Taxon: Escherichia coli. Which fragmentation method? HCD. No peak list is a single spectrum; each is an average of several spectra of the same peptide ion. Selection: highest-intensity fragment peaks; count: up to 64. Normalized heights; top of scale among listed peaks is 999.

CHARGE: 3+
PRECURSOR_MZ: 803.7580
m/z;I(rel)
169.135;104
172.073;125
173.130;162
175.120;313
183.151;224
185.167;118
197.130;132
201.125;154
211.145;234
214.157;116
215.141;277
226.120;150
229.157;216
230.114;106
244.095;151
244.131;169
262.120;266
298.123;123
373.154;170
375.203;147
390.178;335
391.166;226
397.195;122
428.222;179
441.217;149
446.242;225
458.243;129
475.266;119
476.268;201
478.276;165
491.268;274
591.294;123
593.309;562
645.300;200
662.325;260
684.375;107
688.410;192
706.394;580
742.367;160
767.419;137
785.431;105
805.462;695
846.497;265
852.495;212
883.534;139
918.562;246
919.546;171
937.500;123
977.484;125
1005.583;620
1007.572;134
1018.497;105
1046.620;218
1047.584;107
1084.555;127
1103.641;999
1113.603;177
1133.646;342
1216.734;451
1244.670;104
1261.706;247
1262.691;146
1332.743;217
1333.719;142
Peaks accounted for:
mz,ion
175.120,y1
375.203,y3
446.242,y4
593.309,y5
706.394,y6
805.462,y7
918.562,y8
1005.583,y9
1133.646,y10
1261.706,y11
1332.743,y12
1244.670,y11-NH3
491.268,int(KQYA)
1262.691,y11+i
ID: QKQYAP(me2)M(ox)SVAQQSLVLFAAER
Assignment confidence: 0.99
Theoretical neutral mass: 2408.2522 Da; Cleavages seen: 11 of 20; From protein: ATP synthase subunit alpha (atpA, P0ABB0); Order not fixed by the main ion series: Q1-V9, A19-E20